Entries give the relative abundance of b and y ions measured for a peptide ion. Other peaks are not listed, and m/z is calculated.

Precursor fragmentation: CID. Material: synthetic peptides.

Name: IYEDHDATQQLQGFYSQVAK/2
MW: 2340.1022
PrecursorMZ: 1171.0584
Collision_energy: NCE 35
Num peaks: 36
445.28 5 y4
521.22 1 b4
532.31 20 y5
601.26 1 b10++
634.84 1 y11++
657.80 2 b11++
658.28 20 b5
695.37 39 y6
698.86 1 y12++
750.34 1 b13++
773.31 49 b6
842.42 16 y15++
842.44 16 y7
844.35 40 b7
899.46 100 y8
945.39 28 b8
948.92 3 b16++
968.46 39 y17++
1012.95 5 b17++
1027.52 50 y9
1073.45 45 b9
1114.52 15 y19++
1140.60 59 y10
1201.51 43 b10
1268.66 47 y11
1314.60 63 b11
1396.72 33 y12
1442.65 77 b12
1497.77 47 y13
1499.68 21 b13
1568.81 65 y14
1646.74 47 b14
1683.83 38 y15
1809.81 25 b15
1896.84 7 b16
1935.92 2 y17

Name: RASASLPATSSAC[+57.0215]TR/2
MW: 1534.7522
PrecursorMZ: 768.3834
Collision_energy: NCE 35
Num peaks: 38
228.15 3 b2
276.17 3 y2
315.18 5 b3
342.20 3 b7++
377.71 3 b8++
386.21 3 b4
391.68 1 y7++
427.20 3 y8++
428.24 6 b9++
436.20 4 y3
473.25 15 b5
475.72 3 y9++
507.23 10 y4
515.27 4 b11++
532.26 3 y10++
575.78 1 y11++
586.33 68 b6
594.27 9 y5
611.30 3 y12++
681.30 13 y6
681.33 13 b14++
683.38 4 b7
690.33 5 y14++
754.42 20 b8
782.35 6 y7
853.38 4 y8
855.47 18 b9
942.50 13 b10
950.44 100 y9
1029.53 14 b11
1063.52 16 y10
1100.57 30 b12
1150.55 16 y11
1221.59 11 y12
1260.60 13 b13
1308.62 21 y13
1361.65 15 b14
1379.66 36 y14

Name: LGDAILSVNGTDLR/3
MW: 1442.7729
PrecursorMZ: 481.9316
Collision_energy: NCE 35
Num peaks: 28
171.11 1 b2
175.12 1 y1
202.12 1 y3++
281.15 1 y5++
286.14 2 b3
288.20 5 y2
338.17 2 y6++
357.18 3 b4
387.71 1 y7++
403.23 2 y3
431.22 2 y8++
470.26 100 b5
504.28 1 y4
544.31 2 y10++
561.30 3 y5
579.83 1 y11++
583.34 11 b6
637.34 1 y12++
665.85 1 y13++
670.38 6 b7
675.34 4 y6
769.45 2 b8
774.41 1 y7
861.44 1 y8
883.49 1 b9
940.51 1 b10
974.53 1 y9
1156.58 1 b12

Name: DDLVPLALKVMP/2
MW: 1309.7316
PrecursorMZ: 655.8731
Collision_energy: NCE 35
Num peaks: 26
231.06 2 b2
247.11 4 y2
344.15 28 b3
346.18 1 y3
386.24 1 y7++
434.77 5 y8++
443.21 37 b4
474.27 7 y4
483.29 2 b9++
484.30 3 y9++
532.82 6 b10++
540.27 11 b5
587.36 7 y5
598.34 29 b11++
598.36 29 y11++
658.40 1 y6
724.39 5 b7
771.48 2 y7
837.47 9 b8
868.53 100 y8
965.57 3 b9
967.60 3 y9
1064.64 19 b10
1080.68 1 y10
1195.68 50 b11
1195.71 50 y11

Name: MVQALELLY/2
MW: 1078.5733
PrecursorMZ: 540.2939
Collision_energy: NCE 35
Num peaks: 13
182.08 42 y1
231.12 2 b2
295.17 30 y2
359.17 7 b3
408.25 44 y3
430.21 13 b4
650.38 3 y5
672.34 64 b6
721.41 3 y6
785.42 23 b7
849.47 1 y7
898.51 100 b8
948.54 1 y8